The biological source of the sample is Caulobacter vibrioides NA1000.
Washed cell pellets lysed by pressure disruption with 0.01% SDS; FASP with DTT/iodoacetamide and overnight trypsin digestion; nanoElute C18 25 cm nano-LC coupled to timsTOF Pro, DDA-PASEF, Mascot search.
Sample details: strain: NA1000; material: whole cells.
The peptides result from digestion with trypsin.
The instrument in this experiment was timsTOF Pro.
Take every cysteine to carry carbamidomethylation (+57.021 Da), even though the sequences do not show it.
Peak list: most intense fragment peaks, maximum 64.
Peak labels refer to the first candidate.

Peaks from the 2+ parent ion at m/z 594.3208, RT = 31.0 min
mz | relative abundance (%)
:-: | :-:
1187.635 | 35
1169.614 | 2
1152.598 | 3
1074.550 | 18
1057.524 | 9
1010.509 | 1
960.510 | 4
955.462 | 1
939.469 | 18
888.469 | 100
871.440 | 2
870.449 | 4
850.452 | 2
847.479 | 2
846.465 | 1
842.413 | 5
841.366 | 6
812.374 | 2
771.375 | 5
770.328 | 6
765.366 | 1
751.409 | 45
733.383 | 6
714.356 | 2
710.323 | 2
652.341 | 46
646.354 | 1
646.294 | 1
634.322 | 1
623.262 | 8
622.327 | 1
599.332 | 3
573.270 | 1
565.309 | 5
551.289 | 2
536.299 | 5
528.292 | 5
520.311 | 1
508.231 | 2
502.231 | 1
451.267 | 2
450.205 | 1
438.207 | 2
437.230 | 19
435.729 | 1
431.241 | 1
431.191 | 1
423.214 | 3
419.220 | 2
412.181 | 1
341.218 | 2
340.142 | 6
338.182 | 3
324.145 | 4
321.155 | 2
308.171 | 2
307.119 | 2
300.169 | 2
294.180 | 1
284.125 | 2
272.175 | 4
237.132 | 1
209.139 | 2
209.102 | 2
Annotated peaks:
338.182,y2+ +YR
451.267,y3+ +I
565.309,y4+ +N
652.341,y5+ +S
751.409,y6+ +V
888.469,y7+ +H
1074.550,y8+ +W
300.169,b2+ +LW
437.230,b3+ +H
536.299,b4+ +V
850.452,b7+ +SNI
321.155,y2-NH3+
871.440,y7-NH3+
435.729,y7-H2O++
1057.524,y8-NH3+
419.220,b3-H2O+
272.175,a2+
1187.635,p+
209.139,int HV-CO
237.132,int HV
324.145,int WH
423.214,int WHV
438.207,int HVSN
Likeliest peptide: LWHVSNIYR
Probability: 0.99
PTMs: none
Chemical formula: C56H82N16O13
Intensity explained: 72%
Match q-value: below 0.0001
Taxon: Caulobacter vibrioides
Another precursor seems to contribute: AHMPADFAPAGDAPHFK/3 at m/z 593.95, with b2+ 209.102, y2+ 294.180, b3+ 340.142, y3+ 431.241, b5+ 508.231, y4+ 528.292, y5+ 599.332, b6+ 623.262, y6+ 714.356, b7+ 770.328, y7+ 771.375, b8+ 841.366, y8+ 842.413, y9+ 939.469, y10+ 1010.509